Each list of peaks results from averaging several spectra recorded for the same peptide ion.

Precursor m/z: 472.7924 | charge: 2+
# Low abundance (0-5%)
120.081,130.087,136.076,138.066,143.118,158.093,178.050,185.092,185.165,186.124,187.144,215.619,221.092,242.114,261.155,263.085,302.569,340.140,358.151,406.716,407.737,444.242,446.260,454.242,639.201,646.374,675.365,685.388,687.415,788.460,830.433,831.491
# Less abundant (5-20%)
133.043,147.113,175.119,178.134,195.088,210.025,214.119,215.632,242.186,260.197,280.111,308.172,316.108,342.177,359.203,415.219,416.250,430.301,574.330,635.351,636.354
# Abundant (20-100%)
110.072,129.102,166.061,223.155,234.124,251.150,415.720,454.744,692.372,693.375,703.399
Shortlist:
1) LKGSLGELK (probable, 90%)
Mods: none | Molecular formula: C42H77N11O13 | Monoisotopic mass: 943.5702 Da | Share of listed intensity explained: 18% | Bond coverage: 6 of 8 | Source protein: Cell division protein DedD (dedD, P09549) | Protein positions: 197-205 | Organism: Escherichia coli | Order taken from the database: S4-L5, G6-E7
Assignments:
129.102,y1-H2O
703.399,y7
260.197,y2
147.113,y1
416.250,y8(2+)
242.186,b2
130.087,y1-NH3
685.388,b7
831.491,y8
407.737,y8-NH3(2+)
646.374,y6
446.260,y4

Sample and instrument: organism=Escherichia coli. Fragmentation type: HCD.